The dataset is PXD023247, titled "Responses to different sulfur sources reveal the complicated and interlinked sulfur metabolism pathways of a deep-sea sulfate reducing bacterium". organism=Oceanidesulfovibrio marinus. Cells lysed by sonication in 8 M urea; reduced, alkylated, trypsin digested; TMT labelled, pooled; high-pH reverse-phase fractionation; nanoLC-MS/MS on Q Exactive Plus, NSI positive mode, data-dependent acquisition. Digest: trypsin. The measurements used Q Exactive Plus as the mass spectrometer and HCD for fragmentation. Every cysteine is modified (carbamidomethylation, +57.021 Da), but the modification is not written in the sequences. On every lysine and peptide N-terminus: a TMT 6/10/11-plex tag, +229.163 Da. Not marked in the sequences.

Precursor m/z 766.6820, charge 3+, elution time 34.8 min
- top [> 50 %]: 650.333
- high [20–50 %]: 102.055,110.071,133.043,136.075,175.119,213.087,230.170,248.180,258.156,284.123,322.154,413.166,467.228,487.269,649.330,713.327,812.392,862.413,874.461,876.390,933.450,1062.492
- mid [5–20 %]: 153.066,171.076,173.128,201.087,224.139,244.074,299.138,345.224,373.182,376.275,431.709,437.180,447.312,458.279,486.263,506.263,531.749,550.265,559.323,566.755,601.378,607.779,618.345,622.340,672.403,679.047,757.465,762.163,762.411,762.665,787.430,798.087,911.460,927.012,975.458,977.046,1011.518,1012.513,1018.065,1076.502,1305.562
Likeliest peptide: EQYPDAECTVYYIDM[+15.9949]R
Conf.: 99%
Modifications: oxidation on M15; Elemental formula: C97[13C]4H149N22[15N]O34S2; Error: +2.5 ppm; Intensity explained: 63%; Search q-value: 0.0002; Protein: CoB--CoM heterodisulfide reductase iron-sulfur subunit A family protein (DQK91_00235, A0A6P1ZKR0); Residues: 272-287; Organism: Oceanidesulfovibrio marinus
Labelled peaks:
175.119 y1
322.154 y2
437.180 y3
550.265 y4
713.327 y5
876.390 y6
975.458 y7
1076.502 y8
487.269 b2
650.333 b3
862.413 b5
933.450 b6
1062.492 b7
258.156 y2-CH4SO
153.066 y2-NH3^2+
373.182 y3-CH4SO
486.263 y4-CH4SO
649.330 y5-CH4SO
812.392 y6-CH4SO
911.460 y7-CH4SO
1012.513 y8-CH4SO
1305.562 b9-H2O
622.340 a3
284.123 int PDA
413.166 int PDAE
102.055 imm(E)
133.043 imm(C(cam))
136.075 imm(Y)
230.170 whole tag